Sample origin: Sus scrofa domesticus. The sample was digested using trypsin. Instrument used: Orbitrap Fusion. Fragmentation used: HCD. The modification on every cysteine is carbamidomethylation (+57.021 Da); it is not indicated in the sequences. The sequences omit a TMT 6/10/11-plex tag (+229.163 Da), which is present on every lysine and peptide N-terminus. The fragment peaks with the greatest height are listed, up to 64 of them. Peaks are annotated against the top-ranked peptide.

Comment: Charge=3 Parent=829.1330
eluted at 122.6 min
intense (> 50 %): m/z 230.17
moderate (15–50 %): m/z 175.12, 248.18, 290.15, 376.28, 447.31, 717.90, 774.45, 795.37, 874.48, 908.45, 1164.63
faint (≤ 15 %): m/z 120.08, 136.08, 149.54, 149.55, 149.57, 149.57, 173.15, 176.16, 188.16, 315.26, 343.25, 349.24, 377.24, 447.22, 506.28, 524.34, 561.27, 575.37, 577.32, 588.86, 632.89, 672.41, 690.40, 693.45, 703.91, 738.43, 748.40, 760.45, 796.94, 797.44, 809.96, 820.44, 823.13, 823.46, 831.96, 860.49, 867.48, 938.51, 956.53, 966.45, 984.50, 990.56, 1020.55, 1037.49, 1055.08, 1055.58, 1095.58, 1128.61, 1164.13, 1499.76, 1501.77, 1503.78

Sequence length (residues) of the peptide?
Number of residues: 17.

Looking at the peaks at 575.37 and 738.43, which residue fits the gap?
Observed 163.06, residue mass 163.06, matched to tyrosine (Y).

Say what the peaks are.
376.28 y1 +K, 447.31 y2 +A, 575.37 y3 +Q, 738.43 y4 +Y, 867.48 y5 +E, 938.51 y6 +A, 990.56 y15 2+, 1055.08 y16 2+ +E, 377.24 b1 +F, 506.28 b2 +E, 577.32 b3 +A, 690.40 b4 +L, 524.34 b5 2+ +K, 588.86 b6 2+ +E, 717.90 b10 2+, 774.45 b11 2+ +L, 809.96 b12 2+ +A, 874.48 b13 2+ +E, 349.24 a1, 823.13 precursor-H2O 3+, 823.46 precursor-NH3 3+, 120.08 immonium F, 136.08 immonium Y, 230.17 intact tag, 1055.58 y16 2+ 13C

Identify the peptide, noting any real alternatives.
- FEALKEGGGSLAEYQAK | secure

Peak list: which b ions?
b1, b2, b3, b4, b5, b6, b10, b11, b12 and b13.

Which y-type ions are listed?
y1, y2, y3, y4, y5, y6, y15 and y16.

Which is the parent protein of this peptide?
Apolipoprotein A-I (APOA1, P18648), residues 201 to 217 (shared; other genes: 2).